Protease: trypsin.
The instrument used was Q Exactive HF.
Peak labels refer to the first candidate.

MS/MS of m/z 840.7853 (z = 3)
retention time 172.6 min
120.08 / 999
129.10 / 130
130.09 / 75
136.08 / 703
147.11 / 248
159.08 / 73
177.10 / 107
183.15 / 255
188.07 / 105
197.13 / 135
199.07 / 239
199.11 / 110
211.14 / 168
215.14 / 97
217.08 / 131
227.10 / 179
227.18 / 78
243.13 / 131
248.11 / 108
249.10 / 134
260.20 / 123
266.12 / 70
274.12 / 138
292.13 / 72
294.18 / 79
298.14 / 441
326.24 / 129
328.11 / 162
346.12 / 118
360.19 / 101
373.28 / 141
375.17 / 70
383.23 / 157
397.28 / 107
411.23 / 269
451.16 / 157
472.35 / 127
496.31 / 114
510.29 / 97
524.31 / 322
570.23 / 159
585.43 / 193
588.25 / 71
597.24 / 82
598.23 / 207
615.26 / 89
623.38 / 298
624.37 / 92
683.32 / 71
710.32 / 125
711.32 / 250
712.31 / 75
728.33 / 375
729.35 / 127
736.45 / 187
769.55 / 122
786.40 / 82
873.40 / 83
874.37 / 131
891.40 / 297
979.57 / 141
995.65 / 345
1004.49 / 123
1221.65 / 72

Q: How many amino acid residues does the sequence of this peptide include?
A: Length: 22 residues.

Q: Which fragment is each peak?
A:
ion	m/z
Imm-F	120.08
y1-H2O	129.10
y1-NH3	130.09
Imm-Y	136.08
y1	147.11
int TG	159.08
int LT-H2O	197.13
int SE-H2O	199.07
int EP-CO	199.11
int LT	215.14
int SE	217.08
int EP	227.10
int IL	227.18
b2-H2O	248.11
b2-NH3	249.10
y2	260.20
b2	266.12
int GFS-H2O	274.12
int GFS	292.13
int PEA	298.14
int ILV	326.24
y3	373.28
int AILV	397.28
int PEAI	411.23
b4-NH3	451.16
y4	472.35
int PEAIL	524.31
y5	585.43
b5-H2O	597.24
b5-NH3	598.23
b5	615.26
int PEAILV	623.38
b6-H2O	710.32
b6	728.33
y7	769.55
b7-H2O	873.40
b7-NH3	874.37
b7	891.40
y9	995.65
b8	1004.49

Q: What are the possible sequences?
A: QHSDFLYLTGFSEPEAILVLIK (prob. 99%)

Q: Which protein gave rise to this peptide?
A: Xaa-Pro aminopeptidase (pepP, B4F0P2, Proteus mirabilis), residues 43 to 64.